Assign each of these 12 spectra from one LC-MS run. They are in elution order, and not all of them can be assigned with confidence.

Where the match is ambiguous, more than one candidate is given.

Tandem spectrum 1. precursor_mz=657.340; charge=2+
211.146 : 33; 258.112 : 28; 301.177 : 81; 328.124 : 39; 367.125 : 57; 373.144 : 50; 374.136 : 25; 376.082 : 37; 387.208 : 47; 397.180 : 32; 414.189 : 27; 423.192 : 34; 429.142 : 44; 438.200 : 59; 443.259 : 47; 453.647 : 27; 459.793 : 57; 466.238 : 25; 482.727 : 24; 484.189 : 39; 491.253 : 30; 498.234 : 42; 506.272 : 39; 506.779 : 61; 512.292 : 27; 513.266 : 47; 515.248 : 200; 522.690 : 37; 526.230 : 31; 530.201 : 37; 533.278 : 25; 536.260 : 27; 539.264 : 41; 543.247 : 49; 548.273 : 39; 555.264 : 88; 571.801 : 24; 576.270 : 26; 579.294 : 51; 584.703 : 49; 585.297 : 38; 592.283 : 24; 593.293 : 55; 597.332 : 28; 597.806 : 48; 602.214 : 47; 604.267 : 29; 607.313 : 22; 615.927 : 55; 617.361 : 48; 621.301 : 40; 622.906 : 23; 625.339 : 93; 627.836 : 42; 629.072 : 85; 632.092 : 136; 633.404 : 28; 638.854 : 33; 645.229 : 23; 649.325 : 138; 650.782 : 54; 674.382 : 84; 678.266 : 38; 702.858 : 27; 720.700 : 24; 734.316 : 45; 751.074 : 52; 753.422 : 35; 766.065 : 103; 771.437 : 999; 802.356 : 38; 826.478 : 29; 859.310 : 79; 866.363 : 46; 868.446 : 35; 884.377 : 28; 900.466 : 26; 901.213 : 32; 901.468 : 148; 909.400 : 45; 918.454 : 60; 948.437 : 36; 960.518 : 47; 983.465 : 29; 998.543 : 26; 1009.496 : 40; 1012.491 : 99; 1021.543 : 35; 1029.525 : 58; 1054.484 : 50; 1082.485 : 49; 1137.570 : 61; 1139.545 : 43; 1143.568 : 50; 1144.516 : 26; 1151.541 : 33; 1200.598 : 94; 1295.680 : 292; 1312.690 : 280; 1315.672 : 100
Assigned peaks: 617.361 -> y6, 674.382 -> y7 +G, 771.437 -> y8 +P, 900.466 -> y9 +E, 1029.525 -> y10 +Q[+0.9840], 1143.568 -> y11 +N, 1200.598 -> y12 +G, 543.247 -> b5, 1054.484 -> b11, 753.422 -> y8-H2O, 1012.491 -> y10-NH3, 592.283 -> y12-NH3^2+, 515.248 -> a5
Possible identities: {"LGNQ[+0.9840]EPGGQTALK": "toss-up"}

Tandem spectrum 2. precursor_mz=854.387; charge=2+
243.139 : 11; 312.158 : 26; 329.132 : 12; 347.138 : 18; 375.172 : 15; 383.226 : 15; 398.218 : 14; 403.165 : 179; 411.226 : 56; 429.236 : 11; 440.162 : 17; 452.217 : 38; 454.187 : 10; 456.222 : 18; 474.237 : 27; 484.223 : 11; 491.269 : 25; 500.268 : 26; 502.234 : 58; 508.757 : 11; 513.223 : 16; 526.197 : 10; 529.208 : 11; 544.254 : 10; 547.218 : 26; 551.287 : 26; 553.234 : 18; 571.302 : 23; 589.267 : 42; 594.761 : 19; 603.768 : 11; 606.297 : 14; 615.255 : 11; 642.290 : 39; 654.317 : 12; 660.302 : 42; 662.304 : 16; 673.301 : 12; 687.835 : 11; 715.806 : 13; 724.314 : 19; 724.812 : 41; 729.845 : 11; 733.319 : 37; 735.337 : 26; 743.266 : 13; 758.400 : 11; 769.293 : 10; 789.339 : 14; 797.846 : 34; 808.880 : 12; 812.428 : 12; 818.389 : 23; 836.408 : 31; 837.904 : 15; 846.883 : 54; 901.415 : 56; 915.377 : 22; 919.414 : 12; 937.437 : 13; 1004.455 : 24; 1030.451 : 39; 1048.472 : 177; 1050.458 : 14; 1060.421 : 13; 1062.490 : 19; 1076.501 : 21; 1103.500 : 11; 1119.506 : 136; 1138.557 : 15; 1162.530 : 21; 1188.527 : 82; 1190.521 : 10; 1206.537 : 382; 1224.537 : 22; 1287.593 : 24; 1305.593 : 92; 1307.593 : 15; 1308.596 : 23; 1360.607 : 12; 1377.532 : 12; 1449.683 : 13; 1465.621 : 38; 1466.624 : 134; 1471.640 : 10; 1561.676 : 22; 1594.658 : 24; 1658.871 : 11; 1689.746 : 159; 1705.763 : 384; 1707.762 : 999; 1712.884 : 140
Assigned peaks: 491.269 -> y4, 606.297 -> y5 +D, 735.337 -> y6 +E, 919.414 -> y8 +T[-18.0106]T, 1048.472 -> y9 +E, 1119.506 -> y10 +A, 1206.537 -> y11 +S, 603.768 -> y11^2+, 1305.593 -> y12 +V, 1465.621 -> y13 +C[+57.0215], 733.319 -> y13^2+, 1594.658 -> y14 +E, 797.846 -> y14^2+, 403.165 -> b3 +IEC[+57.0215], 502.234 -> b4 +V, 589.267 -> b5 +S, 660.302 -> b6 +A, 789.339 -> b7 +E, 1377.532 -> b12, 1561.676 -> b14 +IA, 474.237 -> y4-NH3, 901.415 -> y8-H2O, 1030.451 -> y9-H2O, 1188.527 -> y11-H2O, 594.761 -> y11-H2O^2+, 1287.593 -> y12-H2O, 724.314 -> y13-H2O^2+, 724.812 -> y13-NH3^2+, 484.223 -> b4-H2O, 642.290 -> b6-H2O, 375.172 -> a3, 1707.762 -> precursor, 347.138 -> int. C[+57.0215]VS
Possible identities: {"IEC[+57.0215]VSAET[-18.0106]TEDC[+57.0215]IAK": "toss-up", "IEC[+57.0215]VSAETT[-18.0106]EDC[+57.0215]IAK": "toss-up"}

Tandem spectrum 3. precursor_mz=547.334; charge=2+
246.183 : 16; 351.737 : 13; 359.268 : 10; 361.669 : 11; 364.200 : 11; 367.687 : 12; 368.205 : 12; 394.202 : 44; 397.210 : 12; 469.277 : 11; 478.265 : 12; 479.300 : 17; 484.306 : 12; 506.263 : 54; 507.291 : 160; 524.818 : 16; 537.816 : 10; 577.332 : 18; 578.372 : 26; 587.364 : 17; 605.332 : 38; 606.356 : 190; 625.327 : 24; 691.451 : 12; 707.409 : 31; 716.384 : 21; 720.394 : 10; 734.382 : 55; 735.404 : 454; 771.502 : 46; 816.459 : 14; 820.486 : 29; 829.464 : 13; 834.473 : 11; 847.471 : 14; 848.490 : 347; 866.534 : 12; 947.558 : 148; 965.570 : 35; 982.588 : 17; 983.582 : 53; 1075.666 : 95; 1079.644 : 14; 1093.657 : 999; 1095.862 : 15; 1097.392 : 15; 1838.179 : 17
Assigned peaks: 246.183 -> y2 +VK, 359.268 -> y3 +L, 965.570 -> y9, 606.356 -> b6, 735.404 -> b7 +E, 368.205 -> b7^2+, 848.490 -> b8 +L, 947.558 -> b9 +V, 707.409 -> a7, 1093.657 -> precursor
Possible identities: {"KVPPSPELVK": "very likely"}
PTMs: none
Elemental formula: C51H88N12O14
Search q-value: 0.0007

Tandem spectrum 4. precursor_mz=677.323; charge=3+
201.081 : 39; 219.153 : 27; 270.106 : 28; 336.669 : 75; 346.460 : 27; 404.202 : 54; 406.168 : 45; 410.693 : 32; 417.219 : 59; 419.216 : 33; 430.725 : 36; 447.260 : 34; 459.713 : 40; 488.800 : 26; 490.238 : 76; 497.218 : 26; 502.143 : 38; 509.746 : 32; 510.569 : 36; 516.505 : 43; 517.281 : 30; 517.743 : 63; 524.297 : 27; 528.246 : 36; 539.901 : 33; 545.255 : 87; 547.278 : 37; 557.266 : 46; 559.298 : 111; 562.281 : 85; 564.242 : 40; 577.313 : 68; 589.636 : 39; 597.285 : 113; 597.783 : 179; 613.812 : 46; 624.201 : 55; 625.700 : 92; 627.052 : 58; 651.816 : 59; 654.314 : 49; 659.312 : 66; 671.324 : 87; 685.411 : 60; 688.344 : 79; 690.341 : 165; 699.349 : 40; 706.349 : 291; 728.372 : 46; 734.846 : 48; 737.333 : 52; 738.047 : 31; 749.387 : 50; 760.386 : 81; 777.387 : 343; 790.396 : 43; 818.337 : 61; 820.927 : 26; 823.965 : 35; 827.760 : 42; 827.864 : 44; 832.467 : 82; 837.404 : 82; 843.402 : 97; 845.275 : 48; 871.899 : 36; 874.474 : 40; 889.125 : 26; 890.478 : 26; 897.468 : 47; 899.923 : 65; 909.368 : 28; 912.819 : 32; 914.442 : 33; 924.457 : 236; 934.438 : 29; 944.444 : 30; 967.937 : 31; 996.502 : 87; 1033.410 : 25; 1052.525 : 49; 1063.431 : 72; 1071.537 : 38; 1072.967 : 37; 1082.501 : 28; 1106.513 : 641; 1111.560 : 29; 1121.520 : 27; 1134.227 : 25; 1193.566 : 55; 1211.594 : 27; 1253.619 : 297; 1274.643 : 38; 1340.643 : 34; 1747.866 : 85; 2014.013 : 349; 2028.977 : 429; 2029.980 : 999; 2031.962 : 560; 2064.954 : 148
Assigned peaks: 447.260 -> y5, 562.281 -> y6 +D, 690.341 -> y7 +Q, 837.404 -> y8 +F, 419.216 -> y8^2+, 934.438 -> y9 +D[-18.0106], 1106.513 -> y11 +AT, 577.313 -> b5, 706.349 -> b6 +E, 777.387 -> b7 +A, 924.457 -> b8 +F, 1193.566 -> b11 +ATD[-18.0106], 597.285 -> b11^2+, 1340.643 -> b12 +F, 734.846 -> b13^2+ +Q, 545.255 -> y6-NH3, 336.669 -> y7-H2O^2+, 410.693 -> y8-NH3^2+, 871.899 -> y17-H2O^2+, 559.298 -> b5-H2O, 688.344 -> b6-H2O, 671.324 -> precursor-H2O^3+
Possible identities: {"RLYGSEAFATD[-18.0106]FQDSAAAK": "toss-up", "RLYGSEAFAT[-18.0106]DFQDSAAAK": "toss-up"}

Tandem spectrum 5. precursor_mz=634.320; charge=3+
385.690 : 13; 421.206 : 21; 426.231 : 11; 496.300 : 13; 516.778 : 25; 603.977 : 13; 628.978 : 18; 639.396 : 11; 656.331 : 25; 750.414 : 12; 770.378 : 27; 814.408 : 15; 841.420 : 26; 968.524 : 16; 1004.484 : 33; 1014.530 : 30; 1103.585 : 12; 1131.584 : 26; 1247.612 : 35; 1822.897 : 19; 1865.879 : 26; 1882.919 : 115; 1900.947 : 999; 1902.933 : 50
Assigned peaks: 496.300 -> y4, 656.331 -> y5 +C[+57.0215], 770.378 -> y6 +N, 385.690 -> y6^2+, 841.420 -> y7 +A, 421.206 -> y7^2+, 1004.484 -> y8 +Y, 639.396 -> b6, 1131.584 -> b10, 750.414 -> b7-H2O, 1103.585 -> a10, 1900.947 -> precursor
Possible identities: {"GTRKPVEEYANC[+57.0215]HLAR": "very likely"}
PTMs: carbamidomethylation on C12
Elemental formula: C80H129N27O25S
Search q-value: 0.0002

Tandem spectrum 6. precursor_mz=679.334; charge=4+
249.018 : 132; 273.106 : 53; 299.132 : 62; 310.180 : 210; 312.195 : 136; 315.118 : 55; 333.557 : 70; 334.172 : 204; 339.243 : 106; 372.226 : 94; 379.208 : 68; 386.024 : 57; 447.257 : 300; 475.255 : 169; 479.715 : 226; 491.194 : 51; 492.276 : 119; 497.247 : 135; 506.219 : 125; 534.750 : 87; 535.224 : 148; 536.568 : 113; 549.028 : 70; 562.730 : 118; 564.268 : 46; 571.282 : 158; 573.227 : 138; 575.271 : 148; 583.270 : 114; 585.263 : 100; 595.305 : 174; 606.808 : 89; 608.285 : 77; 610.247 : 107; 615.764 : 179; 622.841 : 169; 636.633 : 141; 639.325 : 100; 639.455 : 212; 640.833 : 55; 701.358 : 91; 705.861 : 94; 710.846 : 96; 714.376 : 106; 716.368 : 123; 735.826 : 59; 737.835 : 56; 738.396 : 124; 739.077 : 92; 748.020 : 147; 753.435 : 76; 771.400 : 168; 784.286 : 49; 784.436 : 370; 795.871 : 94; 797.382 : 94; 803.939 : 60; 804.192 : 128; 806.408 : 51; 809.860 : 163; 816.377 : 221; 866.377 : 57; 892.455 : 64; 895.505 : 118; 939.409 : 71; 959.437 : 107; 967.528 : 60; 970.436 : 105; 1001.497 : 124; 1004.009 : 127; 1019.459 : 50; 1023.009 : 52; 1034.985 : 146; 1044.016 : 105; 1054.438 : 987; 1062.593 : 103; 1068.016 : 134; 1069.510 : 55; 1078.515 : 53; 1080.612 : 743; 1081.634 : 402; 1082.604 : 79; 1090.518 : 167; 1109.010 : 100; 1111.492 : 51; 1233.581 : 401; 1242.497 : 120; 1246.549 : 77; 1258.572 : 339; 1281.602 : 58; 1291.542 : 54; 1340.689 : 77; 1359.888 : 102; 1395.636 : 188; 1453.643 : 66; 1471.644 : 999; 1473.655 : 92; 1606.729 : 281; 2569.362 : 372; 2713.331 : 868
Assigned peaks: 310.180 -> y2 +YK, 784.436 -> y6, 492.276 -> y8^2+ +AK, 1080.612 -> y9 +P, 639.325 -> y22^4+, 1054.438 -> b9, 1471.644 -> b13, 866.377 -> b15^2+ +YP, 748.020 -> b20^3+, 895.505 -> y7-NH3, 1062.593 -> y9-H2O, 1340.689 -> y11-NH3, 939.409 -> b8-H2O, 1453.643 -> b13-H2O, 475.255 -> int. PTLY
Possible identities: {"C[+57.0215]PFPSRPDN[-17.0265]GFVNYPAKPTLYYK": "long shot", "C[+57.0215]PFPSRPDNGFVN[-17.0265]YPAKPTLYYK": "long shot"}

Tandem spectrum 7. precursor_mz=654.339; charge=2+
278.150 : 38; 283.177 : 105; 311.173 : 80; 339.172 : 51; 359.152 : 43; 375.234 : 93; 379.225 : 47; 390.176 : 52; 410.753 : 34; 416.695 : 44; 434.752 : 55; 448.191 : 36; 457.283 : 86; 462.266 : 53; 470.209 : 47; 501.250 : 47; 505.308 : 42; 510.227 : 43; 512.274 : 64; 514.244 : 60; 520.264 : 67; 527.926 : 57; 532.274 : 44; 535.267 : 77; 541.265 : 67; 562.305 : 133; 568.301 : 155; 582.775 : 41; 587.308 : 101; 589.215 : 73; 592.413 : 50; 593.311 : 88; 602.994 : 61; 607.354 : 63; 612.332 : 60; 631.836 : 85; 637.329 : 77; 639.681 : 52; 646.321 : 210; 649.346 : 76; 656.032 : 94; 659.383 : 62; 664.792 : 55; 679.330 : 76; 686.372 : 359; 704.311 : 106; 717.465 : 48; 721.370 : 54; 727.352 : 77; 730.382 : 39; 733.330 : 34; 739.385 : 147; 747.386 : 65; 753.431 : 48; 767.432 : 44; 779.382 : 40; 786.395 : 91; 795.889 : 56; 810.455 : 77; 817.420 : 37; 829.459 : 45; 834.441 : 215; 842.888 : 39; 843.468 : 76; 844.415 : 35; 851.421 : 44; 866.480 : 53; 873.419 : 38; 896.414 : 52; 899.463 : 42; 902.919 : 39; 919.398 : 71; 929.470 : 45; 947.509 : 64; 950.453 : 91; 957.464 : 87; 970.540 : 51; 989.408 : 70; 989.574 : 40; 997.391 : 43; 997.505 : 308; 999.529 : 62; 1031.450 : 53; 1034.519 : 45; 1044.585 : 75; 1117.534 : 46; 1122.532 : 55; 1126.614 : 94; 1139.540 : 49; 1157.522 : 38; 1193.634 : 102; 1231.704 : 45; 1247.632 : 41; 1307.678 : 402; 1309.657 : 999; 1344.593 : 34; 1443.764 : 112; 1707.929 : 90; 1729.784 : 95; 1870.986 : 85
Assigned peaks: 375.234 -> y3 +SLR, 462.266 -> y4 +S, 593.311 -> y5 +M, 721.370 -> y6 +Q, 834.441 -> y7 +L, 997.505 -> y8 +Y, 1193.634 -> y10 +T[-18.0106]L, 311.173 -> b3 +NT[-18.0106]L, 587.308 -> b5 +YL, 817.420 -> y7-NH3, 283.177 -> a3, 1307.678 -> precursor
Possible identities: {"NT[-18.0106]LYLQMSSLR": "toss-up"}

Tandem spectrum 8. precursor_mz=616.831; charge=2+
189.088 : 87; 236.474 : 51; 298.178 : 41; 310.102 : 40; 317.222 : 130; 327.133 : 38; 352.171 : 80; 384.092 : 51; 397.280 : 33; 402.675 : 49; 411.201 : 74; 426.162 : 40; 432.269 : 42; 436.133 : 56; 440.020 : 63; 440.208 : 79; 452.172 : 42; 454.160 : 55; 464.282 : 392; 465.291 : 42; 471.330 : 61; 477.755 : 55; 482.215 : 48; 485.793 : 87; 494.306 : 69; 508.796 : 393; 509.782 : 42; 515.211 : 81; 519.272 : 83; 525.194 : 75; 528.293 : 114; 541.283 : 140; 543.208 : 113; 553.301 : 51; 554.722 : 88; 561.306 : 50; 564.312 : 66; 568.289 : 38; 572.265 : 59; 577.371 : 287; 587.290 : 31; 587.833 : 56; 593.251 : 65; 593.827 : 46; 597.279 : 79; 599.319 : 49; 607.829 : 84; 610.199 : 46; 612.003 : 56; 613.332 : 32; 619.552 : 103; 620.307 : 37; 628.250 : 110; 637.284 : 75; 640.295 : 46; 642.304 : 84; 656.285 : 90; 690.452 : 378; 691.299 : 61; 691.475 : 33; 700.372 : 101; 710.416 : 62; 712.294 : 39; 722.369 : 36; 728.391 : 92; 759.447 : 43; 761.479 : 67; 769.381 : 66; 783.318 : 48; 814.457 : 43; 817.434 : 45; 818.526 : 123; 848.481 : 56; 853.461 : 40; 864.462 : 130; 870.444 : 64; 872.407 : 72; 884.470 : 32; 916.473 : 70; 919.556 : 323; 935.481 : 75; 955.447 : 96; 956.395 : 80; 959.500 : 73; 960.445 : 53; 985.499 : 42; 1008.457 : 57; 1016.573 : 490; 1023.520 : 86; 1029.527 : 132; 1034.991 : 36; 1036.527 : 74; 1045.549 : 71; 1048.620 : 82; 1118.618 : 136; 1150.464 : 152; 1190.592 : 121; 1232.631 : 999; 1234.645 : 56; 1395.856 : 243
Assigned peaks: 317.222 -> y3 +IGK, 464.282 -> y4 +F, 577.371 -> y5 +L, 690.452 -> y6 +L, 761.479 -> y7 +A, 818.526 -> y8 +G, 919.556 -> y9 +T, 1016.573 -> y10 +D[-18.0106], 508.796 -> y10^2+, 543.208 -> b6, 656.285 -> b7 +L, 769.381 -> b8 +L, 1029.527 -> b10 +FI, 454.160 -> b5-H2O, 525.194 -> b6-H2O, 189.088 -> a2, 515.211 -> a6, 607.829 -> precursor-H2O^2+
Possible identities: {"DTD[-18.0106]TGALLFIGK": "likely", "DT[-18.0106]DTGALLFIGK": "long shot", "D[-18.0106]TDTGALLFIGK": "long shot"}

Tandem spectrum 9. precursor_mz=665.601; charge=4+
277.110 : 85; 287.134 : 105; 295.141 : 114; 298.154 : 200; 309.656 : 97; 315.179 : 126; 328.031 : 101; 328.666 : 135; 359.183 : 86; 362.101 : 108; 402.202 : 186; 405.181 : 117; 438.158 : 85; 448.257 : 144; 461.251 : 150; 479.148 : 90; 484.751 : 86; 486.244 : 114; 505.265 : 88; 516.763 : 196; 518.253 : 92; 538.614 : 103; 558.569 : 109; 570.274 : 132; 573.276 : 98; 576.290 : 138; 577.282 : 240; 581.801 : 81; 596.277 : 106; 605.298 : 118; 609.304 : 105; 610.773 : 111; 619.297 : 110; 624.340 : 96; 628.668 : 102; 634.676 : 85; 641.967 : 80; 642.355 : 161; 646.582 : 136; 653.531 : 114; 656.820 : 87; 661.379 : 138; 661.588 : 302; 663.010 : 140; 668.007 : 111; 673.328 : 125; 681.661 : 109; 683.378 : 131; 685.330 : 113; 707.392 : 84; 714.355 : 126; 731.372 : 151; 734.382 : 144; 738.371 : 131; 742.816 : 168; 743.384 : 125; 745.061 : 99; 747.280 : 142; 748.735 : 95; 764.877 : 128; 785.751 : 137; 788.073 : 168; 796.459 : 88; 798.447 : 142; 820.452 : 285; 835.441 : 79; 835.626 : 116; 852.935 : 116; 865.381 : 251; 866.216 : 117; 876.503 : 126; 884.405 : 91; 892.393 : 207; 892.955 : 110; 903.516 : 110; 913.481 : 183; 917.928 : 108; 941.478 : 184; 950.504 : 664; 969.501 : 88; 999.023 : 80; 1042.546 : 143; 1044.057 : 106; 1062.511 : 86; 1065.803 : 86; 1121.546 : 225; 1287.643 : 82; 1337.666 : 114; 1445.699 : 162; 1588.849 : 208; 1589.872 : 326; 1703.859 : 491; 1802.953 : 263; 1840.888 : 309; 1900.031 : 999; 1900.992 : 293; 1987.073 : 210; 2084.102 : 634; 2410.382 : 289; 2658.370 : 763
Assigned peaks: 1588.849 -> y14, 1703.859 -> y15 +D, 1802.953 -> y16 +V, 1900.031 -> y17 +P, 950.504 -> y17^2+, 1987.073 -> y18 +S, 663.010 -> y18^3+, 2084.102 -> y19 +P, 1042.546 -> y19^2+, 315.179 -> b2 +WK, 576.290 -> b4 +NF, 298.154 -> b2-NH3, 328.666 -> b5-NH3^2+
Possible identities: {"WKNFPSPVDAAFRQGHN[+0.9840]SVFLIK": "toss-up", "WKNFPSPVDAAFRQ[+0.9840]GHNSVFLIK": "long shot"}

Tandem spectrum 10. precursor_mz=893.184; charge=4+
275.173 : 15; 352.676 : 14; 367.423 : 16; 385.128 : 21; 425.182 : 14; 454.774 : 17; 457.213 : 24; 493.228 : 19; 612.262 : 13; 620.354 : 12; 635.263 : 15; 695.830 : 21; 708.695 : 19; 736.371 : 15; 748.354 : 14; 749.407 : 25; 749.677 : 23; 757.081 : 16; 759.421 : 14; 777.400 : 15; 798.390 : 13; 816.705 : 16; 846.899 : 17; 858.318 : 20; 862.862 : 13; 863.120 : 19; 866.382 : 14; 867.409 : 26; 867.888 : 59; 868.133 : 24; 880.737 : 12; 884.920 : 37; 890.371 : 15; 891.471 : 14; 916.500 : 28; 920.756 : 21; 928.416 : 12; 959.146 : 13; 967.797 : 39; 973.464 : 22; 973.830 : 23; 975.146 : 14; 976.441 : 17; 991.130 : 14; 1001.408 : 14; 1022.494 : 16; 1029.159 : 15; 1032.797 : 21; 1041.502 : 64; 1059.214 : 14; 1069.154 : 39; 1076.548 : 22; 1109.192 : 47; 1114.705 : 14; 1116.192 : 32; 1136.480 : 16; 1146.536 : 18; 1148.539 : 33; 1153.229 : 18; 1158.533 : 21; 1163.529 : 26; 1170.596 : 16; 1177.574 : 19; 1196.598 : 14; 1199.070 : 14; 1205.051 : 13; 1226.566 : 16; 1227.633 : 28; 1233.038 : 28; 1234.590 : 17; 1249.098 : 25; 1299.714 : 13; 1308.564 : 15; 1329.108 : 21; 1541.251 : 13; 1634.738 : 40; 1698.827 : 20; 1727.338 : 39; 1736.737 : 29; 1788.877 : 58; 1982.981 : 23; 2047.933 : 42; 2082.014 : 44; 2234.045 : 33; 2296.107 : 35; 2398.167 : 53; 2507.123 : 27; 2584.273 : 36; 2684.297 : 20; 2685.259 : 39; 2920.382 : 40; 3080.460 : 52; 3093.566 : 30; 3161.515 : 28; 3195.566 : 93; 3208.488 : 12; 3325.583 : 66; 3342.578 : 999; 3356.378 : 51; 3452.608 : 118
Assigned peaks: 275.173 -> y3 +AGK, 916.500 -> y10, 2082.014 -> y19, 1041.502 -> y19^2+, 2296.107 -> y21 +DV, 1148.539 -> y21^2+, 1199.070 -> y22^2+ +T, 2684.297 -> y25 +TSV, 1541.251 -> y28^2+ +YPH, 3195.566 -> y29 +N, 3342.578 -> y30 +F, 973.464 -> b17^2+, 2507.123 -> b21, 3325.583 -> y30-NH3, 3452.608 -> y31-H2O, 1727.338 -> y31-NH3^2+, 1163.529 -> b20-H2O^2+, 425.182 -> int. FNY
Possible identities: {"VQFNYPHTSVTDVTQNNFHNYFGGSEIVVAGK": "likely"}

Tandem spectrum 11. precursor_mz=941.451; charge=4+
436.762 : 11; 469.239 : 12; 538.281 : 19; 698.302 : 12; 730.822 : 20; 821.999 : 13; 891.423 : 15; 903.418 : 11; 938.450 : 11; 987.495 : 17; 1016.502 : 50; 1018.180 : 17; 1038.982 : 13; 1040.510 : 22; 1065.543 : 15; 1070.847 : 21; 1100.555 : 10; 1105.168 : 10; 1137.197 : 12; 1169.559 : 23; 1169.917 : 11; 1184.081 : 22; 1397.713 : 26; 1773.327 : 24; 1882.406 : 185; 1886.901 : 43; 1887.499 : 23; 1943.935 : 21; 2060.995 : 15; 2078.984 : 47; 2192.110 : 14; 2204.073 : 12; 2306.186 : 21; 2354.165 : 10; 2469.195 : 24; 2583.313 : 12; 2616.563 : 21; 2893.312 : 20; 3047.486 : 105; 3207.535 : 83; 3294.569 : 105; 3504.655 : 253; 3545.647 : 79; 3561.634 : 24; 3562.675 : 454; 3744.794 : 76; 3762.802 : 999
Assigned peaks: 436.762 -> y8^2+, 2078.984 -> y18, 2192.110 -> y19 +I, 987.495 -> y27^3+, 3047.486 -> y28 +S, 1016.502 -> y28^3+, 3207.535 -> y29 +C[+57.0215], 3294.569 -> y30 +S, 3562.675 -> y33 +GPN, 891.423 -> y33^4+, 469.239 -> b5, 3545.647 -> b33, 1773.327 -> b33^2+, 2060.995 -> y18-H2O, 698.302 -> b7-H2O, 3762.802 -> precursor
Possible identities: {"SLGPNSC[+57.0215]SAN[-17.0265]GPGLYLIHGPNLYC[+57.0215]YSDVEKLNAAK": "long shot"}

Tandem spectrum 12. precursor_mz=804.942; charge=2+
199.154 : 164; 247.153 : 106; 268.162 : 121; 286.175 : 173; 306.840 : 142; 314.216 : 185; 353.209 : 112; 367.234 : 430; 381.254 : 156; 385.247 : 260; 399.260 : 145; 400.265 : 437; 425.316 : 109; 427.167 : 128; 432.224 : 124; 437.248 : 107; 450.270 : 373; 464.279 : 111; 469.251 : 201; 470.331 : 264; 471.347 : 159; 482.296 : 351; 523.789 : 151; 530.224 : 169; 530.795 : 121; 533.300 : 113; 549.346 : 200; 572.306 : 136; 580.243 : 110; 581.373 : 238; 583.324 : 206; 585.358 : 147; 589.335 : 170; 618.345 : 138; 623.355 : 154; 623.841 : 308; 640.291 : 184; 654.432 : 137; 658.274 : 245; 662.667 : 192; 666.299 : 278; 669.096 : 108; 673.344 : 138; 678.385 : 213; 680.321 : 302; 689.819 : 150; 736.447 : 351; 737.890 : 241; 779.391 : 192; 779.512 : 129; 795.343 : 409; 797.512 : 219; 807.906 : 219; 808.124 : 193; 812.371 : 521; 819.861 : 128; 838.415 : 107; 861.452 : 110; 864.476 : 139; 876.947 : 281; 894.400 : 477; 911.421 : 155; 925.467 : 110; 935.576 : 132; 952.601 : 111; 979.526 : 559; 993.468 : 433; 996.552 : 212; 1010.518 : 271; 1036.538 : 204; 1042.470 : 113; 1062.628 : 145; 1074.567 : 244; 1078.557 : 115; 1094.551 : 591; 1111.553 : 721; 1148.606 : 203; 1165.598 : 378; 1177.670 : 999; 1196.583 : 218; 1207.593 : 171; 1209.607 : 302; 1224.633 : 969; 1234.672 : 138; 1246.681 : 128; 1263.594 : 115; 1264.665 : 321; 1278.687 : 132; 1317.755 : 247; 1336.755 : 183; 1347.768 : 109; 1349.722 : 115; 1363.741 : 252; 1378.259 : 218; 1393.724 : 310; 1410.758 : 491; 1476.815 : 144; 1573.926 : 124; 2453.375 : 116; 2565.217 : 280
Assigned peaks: 432.224 -> y3 +WLN, 812.371 -> y6 +HQD, 911.421 -> y7 +V, 1010.518 -> y8 +V, 1111.553 -> y9 +T, 1224.633 -> y10 +L, 1410.758 -> y12 +SV, 286.175 -> b3 +VVS, 385.247 -> b4 +V, 797.512 -> b8, 1062.628 -> b10 +HQ, 1177.670 -> b11 +D, 589.335 -> b11^2+, 1363.741 -> b12 +W, 1476.815 -> b13 +L, 530.224 -> y4-NH3, 658.274 -> y5-NH3, 795.343 -> y6-NH3, 894.400 -> y7-NH3, 993.468 -> y8-NH3, 1207.593 -> y10-NH3, 1393.724 -> y12-NH3, 268.162 -> b3-H2O, 367.234 -> b4-H2O, 581.373 -> b6-H2O, 779.512 -> b8-H2O, 399.260 -> int. VSVL, 437.248 -> int. TVVH
Possible identities: {"VVSVLTVVHQDWLN": "near certain"}
PTMs: none
Elemental formula: C74H117N19O21
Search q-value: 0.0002

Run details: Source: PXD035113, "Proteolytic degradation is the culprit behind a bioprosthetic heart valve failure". Taxon: Homo sapiens. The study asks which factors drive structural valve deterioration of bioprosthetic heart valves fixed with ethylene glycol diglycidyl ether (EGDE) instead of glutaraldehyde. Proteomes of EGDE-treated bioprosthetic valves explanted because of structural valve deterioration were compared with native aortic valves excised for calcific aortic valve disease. The digesting enzyme was trypsin. For these measurements the instrument was maXis.